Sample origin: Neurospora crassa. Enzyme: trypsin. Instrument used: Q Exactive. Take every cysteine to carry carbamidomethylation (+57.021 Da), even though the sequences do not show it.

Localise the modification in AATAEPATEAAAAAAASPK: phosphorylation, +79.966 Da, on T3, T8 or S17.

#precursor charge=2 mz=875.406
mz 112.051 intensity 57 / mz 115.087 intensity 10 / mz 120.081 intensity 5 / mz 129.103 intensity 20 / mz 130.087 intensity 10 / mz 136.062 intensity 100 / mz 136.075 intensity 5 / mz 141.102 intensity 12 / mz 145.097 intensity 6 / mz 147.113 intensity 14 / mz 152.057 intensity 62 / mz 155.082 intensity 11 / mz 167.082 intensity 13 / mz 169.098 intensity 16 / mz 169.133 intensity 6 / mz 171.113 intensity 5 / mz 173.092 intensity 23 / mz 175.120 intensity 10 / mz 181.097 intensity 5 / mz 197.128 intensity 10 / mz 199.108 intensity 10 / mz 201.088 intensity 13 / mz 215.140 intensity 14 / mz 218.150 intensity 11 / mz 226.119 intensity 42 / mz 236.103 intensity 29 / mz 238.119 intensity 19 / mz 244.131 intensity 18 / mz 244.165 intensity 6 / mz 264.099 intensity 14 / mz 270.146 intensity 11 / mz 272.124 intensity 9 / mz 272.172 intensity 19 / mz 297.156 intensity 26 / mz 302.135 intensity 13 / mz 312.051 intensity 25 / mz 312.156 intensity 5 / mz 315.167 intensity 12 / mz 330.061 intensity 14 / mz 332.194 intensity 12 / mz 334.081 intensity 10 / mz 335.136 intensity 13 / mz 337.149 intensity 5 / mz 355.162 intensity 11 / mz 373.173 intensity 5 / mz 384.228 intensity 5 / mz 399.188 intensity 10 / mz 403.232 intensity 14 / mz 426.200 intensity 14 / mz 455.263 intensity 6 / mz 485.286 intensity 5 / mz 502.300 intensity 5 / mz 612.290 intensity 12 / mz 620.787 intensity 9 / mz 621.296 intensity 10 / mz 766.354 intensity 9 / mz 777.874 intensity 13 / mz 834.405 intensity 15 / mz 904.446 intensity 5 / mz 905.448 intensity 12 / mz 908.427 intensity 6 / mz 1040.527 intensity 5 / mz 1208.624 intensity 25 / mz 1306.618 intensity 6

S17 carries the modification: AATAEPATEAAAAAAAS[Phospho]PK. When tested against y8 at 766.354 and y10 at 908.427, the placement at S17 holds and the placement at T8 does not. The assignment to S17 agrees with b3 at 244.131, b4 at 315.167 and b7 at 612.290, while the assignment to T3 does not.

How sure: high
Peak identities: [(147.113, "y1"), (244.165, "y2"), (766.354, "y8"), (908.427, "y10"), (1306.618, "y14"), (244.131, "b3"), (315.167, "b4"), (612.290, "b7"), (129.103, "y1-H2O"), (130.087, "y1-NH3"), (384.228, "y4-H3PO4"), (455.263, "y5-H3PO4"), (1040.527, "y12-H3PO4"), (1208.624, "y14-H3PO4"), (226.119, "b3-H2O"), (297.156, "b4-H2O"), (426.200, "b5-H2O"), (115.087, "a2"), (270.146, "internal PAT"), (272.124, "internal EAA"), (302.135, "internal TAE"), (373.173, "internal ATAE"), (399.188, "internal TAEP")]